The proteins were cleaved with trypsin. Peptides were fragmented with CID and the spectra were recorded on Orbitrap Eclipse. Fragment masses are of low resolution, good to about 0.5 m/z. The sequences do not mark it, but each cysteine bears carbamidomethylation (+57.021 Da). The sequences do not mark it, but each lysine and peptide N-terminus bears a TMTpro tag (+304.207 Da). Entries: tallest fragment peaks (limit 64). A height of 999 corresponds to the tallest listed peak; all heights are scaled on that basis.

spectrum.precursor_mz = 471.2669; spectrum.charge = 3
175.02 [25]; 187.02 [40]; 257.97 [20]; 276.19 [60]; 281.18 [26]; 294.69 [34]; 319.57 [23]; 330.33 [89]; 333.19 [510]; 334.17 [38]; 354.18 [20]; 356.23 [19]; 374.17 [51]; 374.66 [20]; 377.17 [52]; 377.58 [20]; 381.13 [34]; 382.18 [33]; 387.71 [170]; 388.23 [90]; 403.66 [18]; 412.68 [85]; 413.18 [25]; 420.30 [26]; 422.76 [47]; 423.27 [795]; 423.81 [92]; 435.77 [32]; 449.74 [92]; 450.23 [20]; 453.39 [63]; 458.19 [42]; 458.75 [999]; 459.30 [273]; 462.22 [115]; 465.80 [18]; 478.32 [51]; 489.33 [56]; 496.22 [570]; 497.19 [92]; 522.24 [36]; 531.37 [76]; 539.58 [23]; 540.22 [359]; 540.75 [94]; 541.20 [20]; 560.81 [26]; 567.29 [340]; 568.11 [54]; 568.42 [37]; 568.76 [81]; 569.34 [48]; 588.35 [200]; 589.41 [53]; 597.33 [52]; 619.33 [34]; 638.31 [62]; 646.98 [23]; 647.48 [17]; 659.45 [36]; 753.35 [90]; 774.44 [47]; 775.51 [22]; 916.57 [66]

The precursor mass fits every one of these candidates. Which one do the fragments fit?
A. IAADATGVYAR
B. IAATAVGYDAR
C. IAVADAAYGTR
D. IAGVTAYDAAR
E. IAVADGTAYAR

Answer: C

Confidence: 99%
Assigned peaks:
- 175.02: y1
- 276.19: y2
- 333.19: y3
- 496.22: y4
- 567.29: y5
- 638.31: y6
- 753.35: y7
- 377.17: y7²⁺
- 412.68: y8²⁺
- 462.22: y9²⁺
- 489.33: b2
- 588.35: b3
- 659.45: b4
- 330.33: b4²⁺
- 774.44: b5
- 387.71: b5²⁺
- 423.27: b6²⁺
- 916.57: b7
- 458.75: b7²⁺
- 540.22: b8²⁺
- 568.76: b9²⁺
- 619.33: b10²⁺
- 478.32: y4-H2O
- 449.74: b7-H2O²⁺
- 497.19: y4 13C
- 568.11: y5 13C
- 589.41: b3 13C
- 775.51: b5 13C